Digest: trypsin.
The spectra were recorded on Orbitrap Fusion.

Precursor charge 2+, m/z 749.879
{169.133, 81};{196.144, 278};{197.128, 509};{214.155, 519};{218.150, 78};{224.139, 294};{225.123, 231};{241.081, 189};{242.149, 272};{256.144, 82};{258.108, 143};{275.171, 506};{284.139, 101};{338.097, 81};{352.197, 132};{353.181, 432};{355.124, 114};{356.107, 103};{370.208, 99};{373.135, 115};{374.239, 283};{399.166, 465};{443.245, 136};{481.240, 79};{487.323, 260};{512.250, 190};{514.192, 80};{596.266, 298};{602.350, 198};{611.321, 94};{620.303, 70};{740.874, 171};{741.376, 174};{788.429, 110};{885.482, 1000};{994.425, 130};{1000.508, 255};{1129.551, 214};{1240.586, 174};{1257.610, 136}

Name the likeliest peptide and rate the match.
QLQEDPWDLVGAK
Confidence in the match: 99%

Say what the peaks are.
218.150  y2
275.171  y3
374.239  y4
487.323  y5
602.350  y6
788.429  y7
885.482  y8
443.245  y8++
1000.508  y9
1129.551  y10
1257.610  y11
242.149  b2
370.208  b3
1240.586  y11-NH3
620.303  y11-H2O++
224.139  b2-H2O
225.123  b2-NH3
352.197  b3-H2O
353.181  b3-NH3
481.240  b4-H2O
596.266  b5-H2O
994.425  b8-H2O
214.155  a2
740.874  p-H2O++
256.144  internal PW-CO
258.108  internal QE
284.139  internal PW
355.124  internal QED-H2O
373.135  internal QED
399.166  internal DPW
512.250  internal PWDL
514.192  internal DPWD
611.321  internal PWDLV
741.376  p-H2O++ 13C

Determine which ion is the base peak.
The peak at m/z 885.482 belongs to y8, i.e. the last 8 residues (PWDLVGAK), charge 1+.

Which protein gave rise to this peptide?
30S ribosomal protein S1 (rpsA, Q5LVA0, Ruegeria pomeroyi), residues 265 to 277.

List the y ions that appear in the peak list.
y2, y3, y4, y5, y6, y7, y8, y9, y10 and y11.

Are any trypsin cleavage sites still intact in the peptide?
Zero.